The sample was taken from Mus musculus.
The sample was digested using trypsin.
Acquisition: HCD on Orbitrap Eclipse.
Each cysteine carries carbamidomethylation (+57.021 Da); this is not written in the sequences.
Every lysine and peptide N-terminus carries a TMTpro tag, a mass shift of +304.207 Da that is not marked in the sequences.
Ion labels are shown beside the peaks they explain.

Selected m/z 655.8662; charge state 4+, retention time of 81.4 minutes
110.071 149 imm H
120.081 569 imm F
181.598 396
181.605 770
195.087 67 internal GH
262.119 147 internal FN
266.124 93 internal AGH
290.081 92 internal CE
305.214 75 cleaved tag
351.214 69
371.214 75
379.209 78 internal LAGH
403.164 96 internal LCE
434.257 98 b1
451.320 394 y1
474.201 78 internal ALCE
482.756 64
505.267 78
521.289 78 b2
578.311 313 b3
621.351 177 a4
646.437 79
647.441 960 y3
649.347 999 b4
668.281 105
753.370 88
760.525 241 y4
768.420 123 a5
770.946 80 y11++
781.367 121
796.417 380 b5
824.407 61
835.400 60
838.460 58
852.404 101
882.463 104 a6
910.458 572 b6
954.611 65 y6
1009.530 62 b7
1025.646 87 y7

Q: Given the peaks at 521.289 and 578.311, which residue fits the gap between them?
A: The spacing comes out at 57.022. That corresponds to glycine (G), residue mass 57.021.

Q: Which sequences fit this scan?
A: ESGAFNVALCELAGHLPVK - 99%

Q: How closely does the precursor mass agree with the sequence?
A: Taking 655.8658 as the calculated m/z, the error equals +0.7 ppm.

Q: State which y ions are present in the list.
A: y1, y3, y4, y6, y7 and y11.

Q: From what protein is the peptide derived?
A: GDP-D-glucose phosphorylase 1 (Gdpgp1, Q3TLS3), residues 325 to 343.